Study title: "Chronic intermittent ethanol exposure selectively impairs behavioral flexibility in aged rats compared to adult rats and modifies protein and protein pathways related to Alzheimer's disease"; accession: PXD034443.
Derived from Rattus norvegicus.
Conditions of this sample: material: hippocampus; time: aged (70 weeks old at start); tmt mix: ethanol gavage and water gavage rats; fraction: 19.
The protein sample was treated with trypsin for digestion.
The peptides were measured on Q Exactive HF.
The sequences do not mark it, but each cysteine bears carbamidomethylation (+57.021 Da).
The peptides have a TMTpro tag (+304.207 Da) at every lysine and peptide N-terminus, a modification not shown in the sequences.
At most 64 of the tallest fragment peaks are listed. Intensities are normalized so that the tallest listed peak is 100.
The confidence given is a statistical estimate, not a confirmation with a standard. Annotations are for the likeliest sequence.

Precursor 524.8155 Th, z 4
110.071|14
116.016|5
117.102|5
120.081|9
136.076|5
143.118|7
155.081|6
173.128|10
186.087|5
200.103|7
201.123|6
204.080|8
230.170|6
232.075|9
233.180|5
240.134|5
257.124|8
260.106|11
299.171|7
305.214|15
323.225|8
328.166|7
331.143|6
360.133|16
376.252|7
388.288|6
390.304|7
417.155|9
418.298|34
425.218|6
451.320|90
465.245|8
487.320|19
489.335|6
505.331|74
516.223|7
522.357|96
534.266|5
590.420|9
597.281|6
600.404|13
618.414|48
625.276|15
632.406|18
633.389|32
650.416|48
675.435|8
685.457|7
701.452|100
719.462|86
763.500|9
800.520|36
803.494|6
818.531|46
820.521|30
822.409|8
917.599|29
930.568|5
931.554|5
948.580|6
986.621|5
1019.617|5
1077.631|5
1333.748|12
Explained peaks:
m/z 451.320: y1 +K
m/z 522.357: y2 +A
m/z 650.416: y3 +Q
m/z 763.500: y4 +L
m/z 820.521: y5 +G
m/z 948.580: y6 +Q
m/z 1019.617: y7 +A
m/z 418.298: b1 +I
m/z 505.331: b2 +S
m/z 618.414: b3 +I
m/z 719.462: b4 +T
m/z 818.531: b5 +V
m/z 917.599: b6 +V
m/z 1077.631: b7 +C
m/z 1333.748: b10 +AQG
m/z 632.406: y3-H2O
m/z 633.389: y3-NH3
m/z 803.494: y5-NH3
m/z 931.554: y6-NH3
m/z 487.320: b2-H2O
m/z 600.404: b3-H2O
m/z 701.452: b4-H2O
m/z 800.520: b5-H2O
m/z 390.304: a1
m/z 590.420: a3
m/z 173.128: SI-CO internal
m/z 186.087: QG internal
m/z 200.103: AQ internal
m/z 201.123: SI internal
m/z 204.080: CA-CO internal
m/z 232.075: CA internal
m/z 257.124: AQG internal
m/z 260.106: VC internal
m/z 299.171: QGL internal
m/z 331.143: VCA internal
m/z 360.133: CAQ internal
m/z 417.155: CAQG internal
m/z 305.214: whole tag
Top candidate: ISITVVCAQGLQAK, 99%
Mods: only the fixed ones
Formula: C80[13C]14H164N20[15N]4O26S
Precursor mass error: +0.4 ppm
Share of listed intensity explained: 85%
Bond coverage: 13 of 13
Protein: Protein unc-13 homolog A (Unc13a, Q62768)
Taxon: Rattus norvegicus
Observed mass: 2095.233 Da
Order not shown by the fragments: none